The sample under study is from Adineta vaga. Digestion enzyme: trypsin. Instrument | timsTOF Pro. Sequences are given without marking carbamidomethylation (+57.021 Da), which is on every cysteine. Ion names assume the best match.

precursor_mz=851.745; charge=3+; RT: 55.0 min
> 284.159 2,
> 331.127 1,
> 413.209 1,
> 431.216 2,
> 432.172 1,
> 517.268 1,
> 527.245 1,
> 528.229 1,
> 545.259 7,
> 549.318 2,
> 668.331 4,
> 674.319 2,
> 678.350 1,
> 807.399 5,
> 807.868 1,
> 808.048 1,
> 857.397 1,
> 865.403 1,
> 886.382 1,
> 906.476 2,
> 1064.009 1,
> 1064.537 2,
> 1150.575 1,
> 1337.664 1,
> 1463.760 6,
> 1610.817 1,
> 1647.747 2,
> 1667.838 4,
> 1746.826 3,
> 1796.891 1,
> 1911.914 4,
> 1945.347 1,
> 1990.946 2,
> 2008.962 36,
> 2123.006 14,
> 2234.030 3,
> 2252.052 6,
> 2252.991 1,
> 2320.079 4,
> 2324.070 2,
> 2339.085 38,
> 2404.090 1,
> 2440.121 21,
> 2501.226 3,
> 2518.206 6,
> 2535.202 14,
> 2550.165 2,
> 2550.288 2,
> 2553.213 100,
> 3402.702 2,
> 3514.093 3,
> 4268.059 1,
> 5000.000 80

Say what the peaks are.
m/z 549.318: y4
m/z 678.350: y5
m/z 807.399: y6
m/z 906.476: y7
m/z 1064.537: y9
m/z 668.331: y12^2
m/z 1463.760: y13
m/z 1610.817: y14
m/z 1667.838: y15
m/z 1796.891: y16
m/z 1911.914: y17
m/z 2008.962: y18
m/z 2123.006: y19
m/z 2252.052: y20
m/z 2339.085: y21
m/z 2440.121: y22
m/z 431.216: b4
m/z 545.259: b5
m/z 886.382: b8
m/z 1647.747: b16
m/z 1746.826: b17
m/z 1990.946: y18-H2O
m/z 2234.030: y20-H2O
m/z 284.159: b3-H2O
m/z 413.209: b4-H2O
m/z 527.245: b5-H2O
m/z 528.229: b5-NH3
m/z 865.403: b17-NH3^2
m/z 2553.213: prec
m/z 331.127: int SEN
m/z 432.172: int TSEN
m/z 674.319: int PDEGFK

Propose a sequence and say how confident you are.
ITSENPDEGFKPSSGTVEELNFR
Confidence: firm

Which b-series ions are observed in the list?
b4, b5, b8, b16 and b17.

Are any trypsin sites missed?
No site was missed.

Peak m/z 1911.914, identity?
At m/z 1911.914: y17, corresponding to the last 17 residues (DEGFKPSSGTVEELNFR), charge 1+.

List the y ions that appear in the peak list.
y4, y5, y6, y7, y9, y12, y13, y14, y15, y16, y17, y18, y19, y20, y21 and y22.